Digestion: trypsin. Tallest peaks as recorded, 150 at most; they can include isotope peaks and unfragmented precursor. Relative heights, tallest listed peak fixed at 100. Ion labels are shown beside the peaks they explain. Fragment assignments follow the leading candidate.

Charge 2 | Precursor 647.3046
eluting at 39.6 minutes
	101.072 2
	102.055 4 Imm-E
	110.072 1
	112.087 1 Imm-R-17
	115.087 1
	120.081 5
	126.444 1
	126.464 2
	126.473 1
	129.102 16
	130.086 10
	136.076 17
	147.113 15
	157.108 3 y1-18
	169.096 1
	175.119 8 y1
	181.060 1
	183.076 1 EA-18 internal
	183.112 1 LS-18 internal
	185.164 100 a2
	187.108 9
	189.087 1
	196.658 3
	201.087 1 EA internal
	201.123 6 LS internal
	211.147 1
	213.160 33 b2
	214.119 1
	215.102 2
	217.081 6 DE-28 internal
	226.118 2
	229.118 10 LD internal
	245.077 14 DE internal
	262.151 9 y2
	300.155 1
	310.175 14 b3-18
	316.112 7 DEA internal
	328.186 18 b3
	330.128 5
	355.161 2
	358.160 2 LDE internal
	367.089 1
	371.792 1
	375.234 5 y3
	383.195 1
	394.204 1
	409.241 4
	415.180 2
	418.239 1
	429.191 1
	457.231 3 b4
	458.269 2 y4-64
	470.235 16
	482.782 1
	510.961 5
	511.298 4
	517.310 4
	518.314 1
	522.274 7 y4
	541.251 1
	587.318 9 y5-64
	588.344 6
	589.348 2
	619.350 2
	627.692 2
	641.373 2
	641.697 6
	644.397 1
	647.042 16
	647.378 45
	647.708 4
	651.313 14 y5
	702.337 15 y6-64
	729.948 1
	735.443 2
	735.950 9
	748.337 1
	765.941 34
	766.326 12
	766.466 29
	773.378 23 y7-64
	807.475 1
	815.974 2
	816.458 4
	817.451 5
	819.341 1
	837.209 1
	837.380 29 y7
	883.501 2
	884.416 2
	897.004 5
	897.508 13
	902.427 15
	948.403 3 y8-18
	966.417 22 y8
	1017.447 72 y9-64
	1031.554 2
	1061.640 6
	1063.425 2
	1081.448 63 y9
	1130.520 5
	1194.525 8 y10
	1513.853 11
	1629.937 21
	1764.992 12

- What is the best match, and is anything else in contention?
  VLDEADEM[Oxidation]LSR
How sure: 0.99